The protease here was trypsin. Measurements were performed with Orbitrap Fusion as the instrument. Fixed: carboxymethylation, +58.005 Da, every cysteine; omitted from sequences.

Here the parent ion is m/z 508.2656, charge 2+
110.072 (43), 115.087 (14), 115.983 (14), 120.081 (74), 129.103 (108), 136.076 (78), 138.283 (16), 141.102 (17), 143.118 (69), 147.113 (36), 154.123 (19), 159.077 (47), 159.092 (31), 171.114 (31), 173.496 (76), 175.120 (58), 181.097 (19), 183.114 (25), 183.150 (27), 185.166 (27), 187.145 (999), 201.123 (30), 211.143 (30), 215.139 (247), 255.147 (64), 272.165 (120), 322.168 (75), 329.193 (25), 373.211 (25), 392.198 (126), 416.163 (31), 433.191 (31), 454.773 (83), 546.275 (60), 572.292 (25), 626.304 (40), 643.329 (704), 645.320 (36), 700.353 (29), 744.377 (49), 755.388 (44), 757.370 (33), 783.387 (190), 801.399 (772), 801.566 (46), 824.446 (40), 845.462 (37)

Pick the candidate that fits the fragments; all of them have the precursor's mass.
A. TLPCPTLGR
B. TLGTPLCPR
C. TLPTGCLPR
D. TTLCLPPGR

The answer is B. Looking at matched b and y ions, we get 4 for A, 10 for B, 4 for C and 3 for D.

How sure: very high
Ions assigned: 143.118 int. LG-CO; 159.077 int. GT; 171.114 int. LG; 175.120 y1; 187.145 a2; 215.139 b2; 255.147 y2-NH3; 272.165 b3; 322.168 y5++; 373.211 b4; 392.198 y7-H2O++; 416.163 y3-NH3; 433.191 y3; 546.275 y4; 626.304 y5-NH3; 643.329 y5; 744.377 y6; 783.387 y7-H2O; 801.399 y7